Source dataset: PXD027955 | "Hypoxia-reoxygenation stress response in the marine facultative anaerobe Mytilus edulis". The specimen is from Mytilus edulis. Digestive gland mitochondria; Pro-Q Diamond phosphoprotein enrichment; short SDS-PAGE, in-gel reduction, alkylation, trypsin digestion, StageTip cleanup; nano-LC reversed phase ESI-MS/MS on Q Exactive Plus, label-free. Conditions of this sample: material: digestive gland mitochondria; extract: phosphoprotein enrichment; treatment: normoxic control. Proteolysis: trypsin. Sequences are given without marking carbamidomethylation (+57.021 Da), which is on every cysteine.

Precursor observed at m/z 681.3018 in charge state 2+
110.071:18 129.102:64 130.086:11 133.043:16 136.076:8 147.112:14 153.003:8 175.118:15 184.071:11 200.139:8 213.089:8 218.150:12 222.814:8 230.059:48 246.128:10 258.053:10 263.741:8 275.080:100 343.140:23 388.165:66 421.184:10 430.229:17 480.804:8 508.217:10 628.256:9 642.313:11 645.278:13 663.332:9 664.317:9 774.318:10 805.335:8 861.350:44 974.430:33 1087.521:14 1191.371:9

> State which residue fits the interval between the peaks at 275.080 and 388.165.
The residue mass of leucine or isoleucine (L/I) is 113.084, which matches the gap of 113.085.

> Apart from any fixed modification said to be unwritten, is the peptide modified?
No, none to report.

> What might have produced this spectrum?
1. CNLLSEHSNCK	99%

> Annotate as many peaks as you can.
110.071 [imm(H)], 129.102 [y1-H2O], 130.086 [y1-NH3], 133.043 [a1], 147.112 [y1], 258.053 [b2-NH3], 275.080 [b2], 388.165 [b3], 421.184 [y3], 508.217 [y4], 628.256 [y5-NH3], 645.278 [y5], 774.318 [y6], 861.350 [y7], 974.430 [y8], 1087.521 [y9]